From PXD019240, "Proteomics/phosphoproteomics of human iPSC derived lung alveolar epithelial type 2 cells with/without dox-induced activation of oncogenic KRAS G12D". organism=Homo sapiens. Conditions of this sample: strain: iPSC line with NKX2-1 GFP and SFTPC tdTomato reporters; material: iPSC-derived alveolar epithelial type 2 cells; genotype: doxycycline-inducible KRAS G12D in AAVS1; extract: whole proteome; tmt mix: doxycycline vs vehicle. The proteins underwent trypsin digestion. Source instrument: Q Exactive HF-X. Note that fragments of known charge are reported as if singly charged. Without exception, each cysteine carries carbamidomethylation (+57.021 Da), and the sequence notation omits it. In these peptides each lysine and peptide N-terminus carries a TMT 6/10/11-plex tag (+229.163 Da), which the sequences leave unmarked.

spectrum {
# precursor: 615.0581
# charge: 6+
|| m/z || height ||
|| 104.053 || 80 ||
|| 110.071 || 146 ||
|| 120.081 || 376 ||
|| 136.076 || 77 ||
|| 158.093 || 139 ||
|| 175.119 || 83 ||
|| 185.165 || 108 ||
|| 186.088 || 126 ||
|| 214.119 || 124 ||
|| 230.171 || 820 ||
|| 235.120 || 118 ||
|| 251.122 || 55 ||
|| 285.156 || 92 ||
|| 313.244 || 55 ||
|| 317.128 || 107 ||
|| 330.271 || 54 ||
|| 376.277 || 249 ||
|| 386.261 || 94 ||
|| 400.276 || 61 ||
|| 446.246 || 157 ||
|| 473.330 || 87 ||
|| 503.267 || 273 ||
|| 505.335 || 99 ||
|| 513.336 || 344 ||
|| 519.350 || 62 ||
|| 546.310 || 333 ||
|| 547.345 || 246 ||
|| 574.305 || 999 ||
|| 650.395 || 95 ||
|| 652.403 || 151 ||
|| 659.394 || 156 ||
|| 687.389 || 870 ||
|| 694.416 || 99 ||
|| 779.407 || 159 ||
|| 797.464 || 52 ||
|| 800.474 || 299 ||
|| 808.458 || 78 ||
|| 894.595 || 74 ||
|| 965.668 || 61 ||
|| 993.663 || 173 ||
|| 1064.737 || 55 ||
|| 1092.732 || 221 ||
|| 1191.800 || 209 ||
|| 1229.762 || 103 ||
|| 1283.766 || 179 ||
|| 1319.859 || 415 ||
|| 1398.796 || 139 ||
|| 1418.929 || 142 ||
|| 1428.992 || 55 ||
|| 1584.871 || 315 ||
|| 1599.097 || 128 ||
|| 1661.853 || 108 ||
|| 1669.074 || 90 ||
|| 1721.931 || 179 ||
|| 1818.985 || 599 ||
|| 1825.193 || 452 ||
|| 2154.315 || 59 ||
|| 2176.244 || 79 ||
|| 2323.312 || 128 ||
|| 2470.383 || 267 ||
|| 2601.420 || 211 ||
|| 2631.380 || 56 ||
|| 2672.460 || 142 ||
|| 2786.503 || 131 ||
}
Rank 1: HIGKVVVQVLAEEPEAVLKGAKPK
Assignment confidence: almost certain
Mods: only the fixed ones | Elemental formula: C156[13C]20H299N36[15N]5O42 | Monoisotopic mass: 3684.3044 Da | Explained intensity: 27% | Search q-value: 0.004 | Organism: Homo sapiens | Precursor neutral mass: 3684.305 Da | Order taken from the database: H1-K4, A11-E13, P14-E15, A16-V17, L18-K22
Labelled peaks: {"376.277": "y1+", "473.330": "y2+", "1428.992": "y7+", "1599.097": "y9+", "1825.193": "y11+", "2154.315": "y14+", "894.595": "b4+", "993.663": "b5+", "1092.732": "b6+", "1191.800": "b7+", "1319.859": "b8+", "1418.929": "b9+", "965.668": "a5+", "1064.737": "a6+", "110.071": "immonium H", "230.171": "cleaved tag"}